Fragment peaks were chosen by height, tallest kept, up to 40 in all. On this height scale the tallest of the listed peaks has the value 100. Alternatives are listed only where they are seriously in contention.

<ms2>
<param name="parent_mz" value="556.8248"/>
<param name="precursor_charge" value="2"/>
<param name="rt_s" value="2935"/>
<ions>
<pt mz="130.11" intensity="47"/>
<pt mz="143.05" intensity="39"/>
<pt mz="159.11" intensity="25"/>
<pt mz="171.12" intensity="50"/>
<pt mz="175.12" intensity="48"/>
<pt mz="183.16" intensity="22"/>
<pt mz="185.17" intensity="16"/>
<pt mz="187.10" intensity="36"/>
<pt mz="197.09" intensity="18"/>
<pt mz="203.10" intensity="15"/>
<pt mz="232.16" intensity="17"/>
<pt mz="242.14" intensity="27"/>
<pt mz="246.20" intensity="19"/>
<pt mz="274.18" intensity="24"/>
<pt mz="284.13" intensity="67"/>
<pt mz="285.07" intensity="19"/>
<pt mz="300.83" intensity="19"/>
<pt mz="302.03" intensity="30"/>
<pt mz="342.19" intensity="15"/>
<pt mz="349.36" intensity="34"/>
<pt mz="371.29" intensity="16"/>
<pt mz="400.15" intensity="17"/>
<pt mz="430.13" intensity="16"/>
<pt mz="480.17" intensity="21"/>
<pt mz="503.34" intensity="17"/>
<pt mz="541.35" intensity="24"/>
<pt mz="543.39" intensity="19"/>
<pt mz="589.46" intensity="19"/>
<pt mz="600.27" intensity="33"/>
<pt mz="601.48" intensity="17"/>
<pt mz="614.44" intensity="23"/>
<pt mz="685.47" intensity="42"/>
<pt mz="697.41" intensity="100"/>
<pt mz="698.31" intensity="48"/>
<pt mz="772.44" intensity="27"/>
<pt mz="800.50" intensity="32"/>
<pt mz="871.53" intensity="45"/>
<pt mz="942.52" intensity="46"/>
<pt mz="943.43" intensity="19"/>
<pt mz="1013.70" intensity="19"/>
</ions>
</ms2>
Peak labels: 175.12 [y1 +R]; 246.20 [y2 +A]; 543.39 [y5 +LLA]; 614.44 [y6 +A]; 685.47 [y7 +A]; 800.50 [y8 +D]; 871.53 [y9 +A]; 942.52 [y10 +A]; 1013.70 [y11 +A]; 171.12 [b2 +VA]; 242.14 [b3 +A]; 143.05 [a2]; 400.15 [a5]; 943.43 [y10 M+1]
Call: VAAADAALLAAR
Confidence: secure, 99%
Elemental formula: C48H85N15O15; Matched intensity: 37%; Bonds covered: 9 of 11; Organism: Mycolicibacterium smegmatis; Order taken from the database: L8-A10

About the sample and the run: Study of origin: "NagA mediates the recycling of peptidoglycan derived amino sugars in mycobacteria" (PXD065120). The origin of the sample is Mycolicibacterium smegmatis. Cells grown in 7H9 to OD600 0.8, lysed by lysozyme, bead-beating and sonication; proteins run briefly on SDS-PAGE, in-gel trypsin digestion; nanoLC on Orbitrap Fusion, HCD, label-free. Recorded for this sample: material: whole cells; medium: Middlebrook 7H9; time: mid-exponential phase (OD600 0.8); genotype: nagA deletion mutant. Proteolysis was carried out with trypsin. Note that the instrument was Orbitrap Fusion. MS2 resolution: low (0.5 m/z tolerance).